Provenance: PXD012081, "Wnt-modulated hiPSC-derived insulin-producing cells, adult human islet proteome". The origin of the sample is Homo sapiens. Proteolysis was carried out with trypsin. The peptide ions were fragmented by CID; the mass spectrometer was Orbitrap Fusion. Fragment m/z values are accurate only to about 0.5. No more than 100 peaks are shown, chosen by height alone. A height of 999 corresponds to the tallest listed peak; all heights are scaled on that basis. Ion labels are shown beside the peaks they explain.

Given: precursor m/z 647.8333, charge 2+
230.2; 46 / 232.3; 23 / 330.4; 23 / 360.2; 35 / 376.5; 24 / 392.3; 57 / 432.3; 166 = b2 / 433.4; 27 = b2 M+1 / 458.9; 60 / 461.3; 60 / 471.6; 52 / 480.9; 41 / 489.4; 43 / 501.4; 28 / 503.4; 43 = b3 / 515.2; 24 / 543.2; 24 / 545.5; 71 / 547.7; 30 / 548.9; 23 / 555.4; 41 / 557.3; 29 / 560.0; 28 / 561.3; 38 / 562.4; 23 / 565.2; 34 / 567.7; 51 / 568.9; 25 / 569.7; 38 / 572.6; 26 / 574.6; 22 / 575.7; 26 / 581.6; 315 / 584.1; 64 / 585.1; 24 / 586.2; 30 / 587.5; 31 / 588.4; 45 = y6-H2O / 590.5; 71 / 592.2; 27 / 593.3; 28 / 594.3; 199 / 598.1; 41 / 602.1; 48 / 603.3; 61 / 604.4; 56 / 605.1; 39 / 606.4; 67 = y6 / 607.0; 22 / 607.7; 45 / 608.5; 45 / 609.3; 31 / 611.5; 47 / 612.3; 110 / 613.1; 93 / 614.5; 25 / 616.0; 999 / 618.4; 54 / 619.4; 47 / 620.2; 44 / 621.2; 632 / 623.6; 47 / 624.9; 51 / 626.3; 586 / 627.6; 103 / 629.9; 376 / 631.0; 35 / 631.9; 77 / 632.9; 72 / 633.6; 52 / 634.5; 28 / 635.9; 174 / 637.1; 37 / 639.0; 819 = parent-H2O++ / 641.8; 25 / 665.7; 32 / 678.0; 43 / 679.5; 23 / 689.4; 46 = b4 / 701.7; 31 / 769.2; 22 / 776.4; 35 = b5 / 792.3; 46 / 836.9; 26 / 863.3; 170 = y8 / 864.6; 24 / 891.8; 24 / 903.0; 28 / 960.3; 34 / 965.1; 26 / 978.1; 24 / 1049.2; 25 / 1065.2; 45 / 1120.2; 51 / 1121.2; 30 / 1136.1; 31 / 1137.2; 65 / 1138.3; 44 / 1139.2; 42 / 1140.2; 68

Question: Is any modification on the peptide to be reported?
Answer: Yes. Present: a TMT 6/10/11-plex tag on the N-terminus.

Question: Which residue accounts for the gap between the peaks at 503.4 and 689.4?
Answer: The step is 186.0; tryptophan (W) has residue mass 186.1 and matches it.

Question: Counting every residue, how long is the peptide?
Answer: It contains 10 residues.

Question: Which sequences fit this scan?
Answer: {"(+229.16)-SDAWSTTAAR": "99%"}

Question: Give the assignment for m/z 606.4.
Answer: m/z 606.4 is assigned as y6, that is, the last 6 residues (STTAAR), charge 1+.

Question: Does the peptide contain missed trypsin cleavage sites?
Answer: Missed cleavages: none.